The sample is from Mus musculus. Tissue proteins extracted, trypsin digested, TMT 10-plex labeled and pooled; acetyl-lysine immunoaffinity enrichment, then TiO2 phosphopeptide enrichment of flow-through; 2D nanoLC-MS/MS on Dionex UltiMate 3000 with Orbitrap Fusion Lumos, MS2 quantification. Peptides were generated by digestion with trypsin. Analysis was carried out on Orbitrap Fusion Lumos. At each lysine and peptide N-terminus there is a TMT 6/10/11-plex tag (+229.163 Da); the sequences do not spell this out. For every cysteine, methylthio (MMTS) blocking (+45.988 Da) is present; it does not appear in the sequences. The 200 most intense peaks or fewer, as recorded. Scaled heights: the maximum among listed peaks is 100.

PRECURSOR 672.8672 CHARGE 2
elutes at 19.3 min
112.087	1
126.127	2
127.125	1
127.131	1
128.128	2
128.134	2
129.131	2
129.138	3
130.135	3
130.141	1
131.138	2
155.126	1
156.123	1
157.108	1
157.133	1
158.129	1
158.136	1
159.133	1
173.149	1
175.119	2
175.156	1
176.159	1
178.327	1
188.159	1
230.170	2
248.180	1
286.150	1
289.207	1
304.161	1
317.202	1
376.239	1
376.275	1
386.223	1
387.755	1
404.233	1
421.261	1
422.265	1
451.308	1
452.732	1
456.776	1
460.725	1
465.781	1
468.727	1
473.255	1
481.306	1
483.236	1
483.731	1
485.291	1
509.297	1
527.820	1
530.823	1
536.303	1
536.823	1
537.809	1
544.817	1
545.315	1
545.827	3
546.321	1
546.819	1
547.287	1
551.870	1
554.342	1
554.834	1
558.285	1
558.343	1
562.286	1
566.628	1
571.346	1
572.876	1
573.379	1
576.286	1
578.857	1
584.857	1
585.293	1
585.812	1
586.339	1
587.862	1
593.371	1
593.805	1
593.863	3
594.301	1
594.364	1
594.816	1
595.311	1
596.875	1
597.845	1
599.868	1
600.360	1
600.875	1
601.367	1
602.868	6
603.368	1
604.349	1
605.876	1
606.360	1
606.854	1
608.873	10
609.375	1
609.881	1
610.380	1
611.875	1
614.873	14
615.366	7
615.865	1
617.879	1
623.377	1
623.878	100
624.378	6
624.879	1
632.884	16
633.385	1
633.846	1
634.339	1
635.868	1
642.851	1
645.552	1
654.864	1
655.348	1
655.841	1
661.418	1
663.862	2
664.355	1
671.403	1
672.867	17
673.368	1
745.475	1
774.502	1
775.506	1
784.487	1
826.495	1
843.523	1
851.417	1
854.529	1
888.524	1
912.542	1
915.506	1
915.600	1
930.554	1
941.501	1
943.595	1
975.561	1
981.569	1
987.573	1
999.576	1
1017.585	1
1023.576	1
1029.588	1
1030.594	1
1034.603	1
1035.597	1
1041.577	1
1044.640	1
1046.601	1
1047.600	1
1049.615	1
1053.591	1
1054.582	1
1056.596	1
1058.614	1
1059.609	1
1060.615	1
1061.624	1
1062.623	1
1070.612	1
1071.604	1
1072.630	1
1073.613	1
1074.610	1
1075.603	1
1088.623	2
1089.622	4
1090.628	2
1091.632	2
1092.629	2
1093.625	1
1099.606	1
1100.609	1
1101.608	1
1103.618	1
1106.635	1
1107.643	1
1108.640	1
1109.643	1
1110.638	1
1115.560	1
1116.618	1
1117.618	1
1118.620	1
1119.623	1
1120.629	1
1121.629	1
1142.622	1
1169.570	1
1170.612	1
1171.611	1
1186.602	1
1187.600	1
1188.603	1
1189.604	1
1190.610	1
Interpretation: S[Phospho]SSLKER
Posterior probability: 0.50
Could also be: SS[Phospho]SLKER [0.20]; SSS[Phospho]LKER [0.20]
The site of the modification is ambiguous.
Protein: LIM domain and actin-binding protein 1 (Lima1, Q9ERG0) | Position in protein: 579-585 | Observed mass: 1343.720 Da
Fragment matches (first sequence): [(175.119, "y(1)"), (304.161, "y(2)"), (661.418, "y(3)"), (774.502, "y(4)"), (387.755, "y(4)(2+)"), (1041.577, "b(5)"), (1170.612, "b(6)"), (585.812, "b(6)(2+)"), (157.108, "y(1)-H2O"), (286.150, "y(2)-H2O"), (843.523, "y(5)-H2O"), (930.554, "y(6)-H2O"), (465.781, "y(6)-H2O(2+)"), (386.223, "b(2)-H3PO4"), (473.255, "b(3)-H3PO4"), (586.339, "b(4)-H3PO4"), (943.595, "b(5)-H3PO4"), (1023.576, "b(5)-H2O"), (1072.630, "b(6)-H3PO4"), (536.823, "b(6)-H3PO4(2+)"), (1142.622, "a(6)"), (623.878, "precursor-H3PO4(2+)"), (663.862, "precursor-H2O(2+)"), (664.355, "precursor-NH3(2+)"), (672.867, "precursor(2+)"), (112.087, "imm. R-NH3"), (230.170, "intact tag"), (126.127, "reporter ion"), (127.125, "reporter ion"), (127.131, "reporter ion"), (128.128, "reporter ion"), (128.134, "reporter ion"), (129.131, "reporter ion"), (129.138, "reporter ion"), (130.135, "reporter ion"), (130.141, "reporter ion"), (131.138, "reporter ion"), (624.378, "precursor-H3PO4(2+) iso1"), (624.879, "precursor-H3PO4(2+) iso2"), (673.368, "precursor(2+) iso1"), (775.506, "y(4) iso1"), (1171.611, "b(6) iso1")]